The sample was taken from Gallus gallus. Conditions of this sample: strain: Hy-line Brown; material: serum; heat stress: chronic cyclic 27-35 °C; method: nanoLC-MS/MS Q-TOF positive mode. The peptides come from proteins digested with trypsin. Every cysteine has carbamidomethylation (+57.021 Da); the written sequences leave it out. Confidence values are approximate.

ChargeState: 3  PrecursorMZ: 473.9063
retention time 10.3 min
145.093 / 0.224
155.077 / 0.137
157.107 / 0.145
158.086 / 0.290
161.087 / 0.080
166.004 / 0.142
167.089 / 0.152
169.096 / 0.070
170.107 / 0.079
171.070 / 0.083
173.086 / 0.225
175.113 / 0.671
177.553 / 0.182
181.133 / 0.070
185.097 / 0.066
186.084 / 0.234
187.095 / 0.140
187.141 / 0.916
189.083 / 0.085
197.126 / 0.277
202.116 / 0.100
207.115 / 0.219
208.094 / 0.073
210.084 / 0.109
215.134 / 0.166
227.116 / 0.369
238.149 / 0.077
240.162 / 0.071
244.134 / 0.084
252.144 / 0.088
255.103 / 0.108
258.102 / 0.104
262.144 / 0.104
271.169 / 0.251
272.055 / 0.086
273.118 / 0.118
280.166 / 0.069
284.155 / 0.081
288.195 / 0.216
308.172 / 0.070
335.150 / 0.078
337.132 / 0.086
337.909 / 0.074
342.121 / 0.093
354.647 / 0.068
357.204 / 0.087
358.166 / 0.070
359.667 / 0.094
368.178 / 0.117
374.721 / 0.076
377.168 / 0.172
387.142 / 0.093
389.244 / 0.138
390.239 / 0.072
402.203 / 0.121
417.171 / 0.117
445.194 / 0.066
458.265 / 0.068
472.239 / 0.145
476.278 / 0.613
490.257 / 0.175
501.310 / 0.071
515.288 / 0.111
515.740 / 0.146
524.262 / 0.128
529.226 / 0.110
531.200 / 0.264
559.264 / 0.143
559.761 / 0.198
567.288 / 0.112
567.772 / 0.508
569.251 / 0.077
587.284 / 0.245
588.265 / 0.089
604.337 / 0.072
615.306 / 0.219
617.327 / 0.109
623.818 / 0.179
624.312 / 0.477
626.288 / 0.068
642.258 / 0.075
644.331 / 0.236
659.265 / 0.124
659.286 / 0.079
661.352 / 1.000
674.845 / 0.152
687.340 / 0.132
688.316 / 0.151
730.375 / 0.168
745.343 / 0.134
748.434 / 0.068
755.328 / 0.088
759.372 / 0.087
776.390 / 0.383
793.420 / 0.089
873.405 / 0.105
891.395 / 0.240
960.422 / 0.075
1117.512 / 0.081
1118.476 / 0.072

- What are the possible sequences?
  ATISRDDGQSTLR, 0.99

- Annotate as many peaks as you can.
  y6 = 661.35; internal TI-CO = 187.14; y1 = 175.11; y4 = 476.28; y10++ = 567.77; y11++ = 624.31; y7 = 776.39; y1-NH3 = 158.09; internal TI-H2O = 197.13; y2-NH3 = 271.17; y8 = 891.40; b6 = 644.33; internal GQ = 186.08; b2 = 173.09; a2 = 145.09; y11-H2O++ = 615.31; y2 = 288.20; y10-NH3++ iso1 = 559.76; internal TI = 215.13; y12++ = 674.85; y9-NH3++ = 515.74; internal ISRD = 472.24; y1-H2O = 157.11; y10-NH3++ = 559.26; y3 = 389.24; b2-H2O = 155.08; y9++ = 524.26; internal GQS = 273.12; internal GQS-H2O = 255.10; y8-H2O = 873.41; b7 = 759.37; internal ST = 189.08; internal SR = 244.13; y10-NH3 = 1117.51; internal ST-CO = 161.09; y5 = 604.34; y4-H2O = 458.27

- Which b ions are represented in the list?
  b2, b6 and b7.

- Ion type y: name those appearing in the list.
  y1, y2, y3, y4, y5, y6, y7, y8, y9, y10, y11 and y12.